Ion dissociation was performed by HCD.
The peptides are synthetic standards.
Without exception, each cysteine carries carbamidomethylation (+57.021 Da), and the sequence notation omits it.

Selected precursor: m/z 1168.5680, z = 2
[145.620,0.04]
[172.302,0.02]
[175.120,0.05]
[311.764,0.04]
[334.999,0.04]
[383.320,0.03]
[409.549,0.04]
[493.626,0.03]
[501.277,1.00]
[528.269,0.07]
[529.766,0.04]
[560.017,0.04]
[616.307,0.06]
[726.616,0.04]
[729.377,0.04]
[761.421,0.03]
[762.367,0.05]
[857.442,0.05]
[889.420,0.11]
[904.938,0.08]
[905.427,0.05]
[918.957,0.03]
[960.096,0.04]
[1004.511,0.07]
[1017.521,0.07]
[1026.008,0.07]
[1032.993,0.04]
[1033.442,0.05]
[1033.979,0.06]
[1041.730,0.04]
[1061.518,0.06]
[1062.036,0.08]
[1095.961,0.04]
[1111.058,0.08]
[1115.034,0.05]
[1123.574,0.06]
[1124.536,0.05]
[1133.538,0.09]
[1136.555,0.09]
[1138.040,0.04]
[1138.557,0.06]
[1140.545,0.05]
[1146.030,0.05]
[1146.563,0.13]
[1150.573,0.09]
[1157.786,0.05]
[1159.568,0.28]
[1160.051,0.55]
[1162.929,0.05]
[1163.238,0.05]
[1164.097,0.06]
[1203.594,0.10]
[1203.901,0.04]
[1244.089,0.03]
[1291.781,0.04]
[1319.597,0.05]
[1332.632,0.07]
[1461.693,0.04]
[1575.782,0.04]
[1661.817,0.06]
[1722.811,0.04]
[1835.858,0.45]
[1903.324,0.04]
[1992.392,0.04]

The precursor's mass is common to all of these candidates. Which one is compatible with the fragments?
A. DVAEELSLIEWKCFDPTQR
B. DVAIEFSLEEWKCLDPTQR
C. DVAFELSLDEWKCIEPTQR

(B)

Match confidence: 0.99
Peak identities:
  175.120 y1
  501.277 y4
  528.269 b5
  616.307 y5
  762.367 b7
  857.442 b8-H2O
  889.420 y7
  904.938 y14²⁺
  1004.511 b9
  1017.521 y8
  1026.008 y16²⁺
  1061.518 y17²⁺
  1111.058 y18²⁺
  1133.538 b10
  1159.568 precursor-H2O²⁺
  1160.051 precursor-NH3²⁺
  1203.594 y9
  1319.597 b11
  1332.632 y10
  1461.693 y11
  1661.817 y13
  1835.858 b15